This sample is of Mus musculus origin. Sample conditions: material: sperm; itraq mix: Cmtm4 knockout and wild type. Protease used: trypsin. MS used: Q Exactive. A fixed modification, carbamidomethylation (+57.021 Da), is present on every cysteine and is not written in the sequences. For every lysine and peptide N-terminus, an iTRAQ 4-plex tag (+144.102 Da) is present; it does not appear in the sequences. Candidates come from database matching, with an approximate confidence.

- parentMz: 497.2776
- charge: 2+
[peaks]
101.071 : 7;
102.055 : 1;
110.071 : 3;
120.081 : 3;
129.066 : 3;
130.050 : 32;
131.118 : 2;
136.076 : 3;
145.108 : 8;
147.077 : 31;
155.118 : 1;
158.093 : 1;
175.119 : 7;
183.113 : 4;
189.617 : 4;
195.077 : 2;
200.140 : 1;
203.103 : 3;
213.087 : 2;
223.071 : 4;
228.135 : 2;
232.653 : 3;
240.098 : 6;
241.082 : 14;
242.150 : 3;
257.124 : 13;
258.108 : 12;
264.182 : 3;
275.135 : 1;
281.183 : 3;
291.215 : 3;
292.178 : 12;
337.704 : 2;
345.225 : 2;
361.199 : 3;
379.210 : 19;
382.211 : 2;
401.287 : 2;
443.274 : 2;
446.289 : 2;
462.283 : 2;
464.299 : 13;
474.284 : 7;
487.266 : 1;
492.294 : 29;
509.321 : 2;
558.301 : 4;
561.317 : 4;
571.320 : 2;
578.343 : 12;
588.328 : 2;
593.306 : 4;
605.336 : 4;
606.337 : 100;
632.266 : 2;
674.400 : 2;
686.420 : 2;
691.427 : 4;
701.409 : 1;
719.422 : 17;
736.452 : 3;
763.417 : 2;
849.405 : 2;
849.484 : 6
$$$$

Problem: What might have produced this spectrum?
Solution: FSLNLQQ
Assignment confidence: 99%

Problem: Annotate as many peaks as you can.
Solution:
ion	m/z
imm(Q)	101.071
imm(F)	120.081
y1-H2O	129.066
y1-NH3	130.050
whole tag	145.108
y1	147.077
int. LN-CO	200.140
int. LN	228.135
int. LQ	242.150
y2-H2O	257.124
y2-NH3	258.108
a1	264.182
y2	275.135
b1	292.178
b2-H2O	361.199
b2	379.210
a3	464.299
b3-H2O	474.284
b3	492.294
a4	578.343
b4-H2O	588.328
b4	606.337
a5	691.427
b5-H2O	701.409
b5	719.422

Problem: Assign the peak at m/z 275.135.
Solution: That peak, m/z 275.135, is y2: the last 2 residues (QQ), charge 1+.

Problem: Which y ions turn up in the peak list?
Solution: y1 and y2.

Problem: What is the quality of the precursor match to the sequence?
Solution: m/z calculated: 497.2779. Resulting error: -0.6 ppm.

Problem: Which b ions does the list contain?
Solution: b1, b2, b3, b4 and b5.